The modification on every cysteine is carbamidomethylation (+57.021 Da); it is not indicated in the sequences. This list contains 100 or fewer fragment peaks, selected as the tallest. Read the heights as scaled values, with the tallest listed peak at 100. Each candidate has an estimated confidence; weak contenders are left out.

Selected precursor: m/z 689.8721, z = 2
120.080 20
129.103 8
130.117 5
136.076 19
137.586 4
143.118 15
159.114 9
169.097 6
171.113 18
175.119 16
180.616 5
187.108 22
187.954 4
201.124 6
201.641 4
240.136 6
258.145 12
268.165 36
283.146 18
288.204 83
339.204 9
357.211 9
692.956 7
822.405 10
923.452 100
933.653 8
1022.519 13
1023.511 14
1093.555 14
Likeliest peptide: VSVAVTGTNFDIR, probability 0.99
PTMs: none
Formula: C60H99N17O20
Calculated monoisotopic mass: 1377.7252 Da
Precursor mass error: +3.2 ppm
Share of listed intensity explained: 79%
Bond coverage: 7 of 12
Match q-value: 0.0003
Residues whose order the peaks leave open: V1-S2, G7-D11
Fragment annotation: 120.080 = imm(F); 143.118 = int(VA-28); 159.114 = a2; 169.097 = b2-18; 171.113 = int(VA); 175.119 = y1; 187.108 = b2; 201.124 = int(VT); 258.145 = int(SVA); 268.165 = b3-18; 288.204 = y2; 339.204 = b4-18; 357.211 = b4; 822.405 = y7; 923.452 = y8; 1022.519 = y9; 1093.555 = y10

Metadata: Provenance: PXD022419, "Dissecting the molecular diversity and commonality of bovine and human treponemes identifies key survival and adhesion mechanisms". Conditions of this sample: material: cell pellet. The peptides come from proteins digested with trypsin. Spectrometer: Q Exactive.